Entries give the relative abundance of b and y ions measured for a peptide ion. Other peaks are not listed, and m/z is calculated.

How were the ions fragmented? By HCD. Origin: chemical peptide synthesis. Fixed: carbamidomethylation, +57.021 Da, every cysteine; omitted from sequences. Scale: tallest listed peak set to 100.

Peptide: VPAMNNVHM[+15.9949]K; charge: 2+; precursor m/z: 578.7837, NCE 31
<pre>
- 147.113 (4) y(1)
- 197.128 (14) b(2)
- 268.166 (8) b(3)
- 294.148 (13) y(2)
- 431.207 (11) y(3)
- 432.213 (5) b(8)++
- 445.205 (3) y(7)++
- 480.723 (8) y(8)++
- 505.731 (4) b(9)++
- 529.250 (100) y(9)++
- 627.292 (4) b(6)
- 644.318 (5) y(5)
- 726.360 (4) b(7)
- 758.361 (10) y(6)
- 863.419 (4) b(8)
- 889.402 (19) y(7)
- 960.439 (28) y(8)
- 1057.492 (8) y(9)
</pre>

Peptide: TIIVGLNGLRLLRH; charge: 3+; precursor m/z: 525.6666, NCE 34
<pre>
- 156.077 (15) y(1)
- 215.139 (31) b(2)
- 328.223 (6) b(3)
- 489.801 (2) y(8)++
- 538.346 (2) y(4)
- 546.343 (3) y(9)++
- 574.854 (43) y(10)++
- 624.388 (56) y(11)++
- 680.930 (100) y(12)++
- 737.472 (2) y(13)++
</pre>

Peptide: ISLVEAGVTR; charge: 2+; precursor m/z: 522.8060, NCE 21
<pre>
- 175.119 (3) y(1)
- 201.123 (45) b(2)
- 276.167 (8) y(2)
- 314.207 (26) b(3)
- 366.206 (3) y(7)++
- 375.235 (5) y(3)
- 413.276 (33) b(4)
- 422.748 (47) y(8)++
- 432.257 (38) y(4)
- 466.264 (10) y(9)++
- 503.294 (42) y(5)
- 542.318 (11) b(5)
- 613.356 (8) b(6)
- 632.336 (100) y(6)
- 670.377 (2) b(7)
- 731.405 (60) y(7)
- 769.445 (2) b(8)
- 844.489 (40) y(8)
- 931.521 (27) y(9)
</pre>

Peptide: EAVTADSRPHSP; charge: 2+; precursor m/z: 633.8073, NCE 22
<pre>
- 116.071 (3) y(1)
- 201.087 (17) b(2)
- 203.103 (12) y(2)
- 300.155 (13) b(3)
- 401.203 (7) b(4)
- 437.214 (9) y(4)
- 472.240 (5) b(5)
- 484.233 (17) y(9)++
- 532.760 (17) b(10)++
- 533.767 (26) y(10)++
- 569.286 (7) y(11)++
- 576.276 (100) b(11)++
- 587.267 (9) b(6)
- 593.315 (3) y(5)
- 680.347 (18) y(6)
- 795.374 (18) y(7)
- 830.400 (10) b(8)
- 866.411 (17) y(8)
- 967.459 (38) y(9)
- 1064.512 (11) b(10)
- 1066.528 (3) y(10)
- 1151.544 (3) b(11)
</pre>

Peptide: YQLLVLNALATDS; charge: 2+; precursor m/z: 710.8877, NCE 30
<pre>
- 106.050 (8) y(1)
- 221.077 (55) y(2)
- 292.129 (100) b(2)
- 322.124 (32) y(3)
- 393.162 (17) y(4)
- 405.213 (69) b(3)
- 506.246 (9) y(5)
- 518.297 (31) b(4)
- 617.366 (24) b(5)
- 730.450 (14) b(6)
- 804.410 (9) y(8)
- 844.493 (16) b(7)
- 915.530 (53) b(8)
- 1028.614 (7) b(9)
</pre>

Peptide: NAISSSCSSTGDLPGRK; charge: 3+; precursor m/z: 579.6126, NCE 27
<pre>
- 147.113 (3) y(1)
- 186.087 (20) b(2)
- 299.171 (17) b(3)
- 386.203 (2) b(4)
- 457.288 (12) y(4)
- 509.270 (2) y(10)++
- 570.372 (7) y(5)
- 589.285 (5) y(11)++
- 632.801 (12) y(12)++
- 676.317 (19) y(13)++
- 719.833 (100) y(14)++
- 742.421 (4) y(7)
- 776.375 (52) y(15)++
- 811.894 (4) y(16)++
- 843.468 (3) y(8)
- 930.500 (3) y(9)
- 1017.532 (3) y(10)
- 1177.563 (1) y(11)
</pre>

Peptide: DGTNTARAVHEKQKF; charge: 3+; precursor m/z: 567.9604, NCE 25
<pre>
- 166.086 (25) y(1)
- 173.056 (19) b(2)
- 274.103 (25) b(3)
- 294.181 (25) y(2)
- 394.188 (12) b(8)++
- 408.722 (56) y(6)++
- 512.252 (44) b(10)++
- 571.825 (12) y(9)++
- 576.773 (37) b(11)++
- 607.344 (37) y(10)++
- 640.821 (37) b(12)++
- 657.867 (44) y(11)++
- 679.377 (44) y(5)
- 704.850 (31) b(13)++
- 714.889 (100) y(12)++
- 765.413 (31) y(13)++
- 768.898 (50) b(14)++
- 787.369 (12) b(8)
- 816.436 (44) y(6)
- 886.438 (37) b(9)
</pre>

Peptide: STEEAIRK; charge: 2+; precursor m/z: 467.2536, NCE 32
<pre>
- 147.113 (10) y(1)
- 189.087 (30) b(2)
- 244.171 (3) y(4)++
- 303.214 (13) y(2)
- 308.692 (3) y(5)++
- 318.130 (4) b(3)
- 373.214 (10) y(6)++
- 394.201 (1) b(7)++
- 416.298 (17) y(3)
- 423.738 (21) y(7)++
- 447.172 (3) b(4)
- 487.335 (52) y(4)
- 616.378 (80) y(5)
- 745.420 (100) y(6)
- 787.394 (3) b(7)
- 846.468 (6) y(7)
</pre>

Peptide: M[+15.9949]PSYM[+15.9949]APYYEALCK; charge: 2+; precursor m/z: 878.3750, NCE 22
<pre>
- 147.113 (5) y(1)
- 245.095 (26) b(2)
- 307.143 (24) y(2)
- 332.127 (6) b(3)
- 420.228 (5) y(3)
- 491.265 (14) y(4)
- 495.191 (11) b(4)
- 620.307 (5) y(5)
- 631.283 (4) y(10)++
- 642.226 (18) b(5)
- 713.263 (36) b(6)
- 756.331 (30) y(12)++
- 783.371 (4) y(6)
- 804.857 (24) y(13)++
- 1043.487 (100) y(8)
- 1114.524 (41) y(9)
- 1261.559 (29) y(10)
- 1265.485 (5) b(10)
- 1424.622 (6) y(11)
- 1449.606 (5) b(12)
- 1511.655 (13) y(12)
</pre>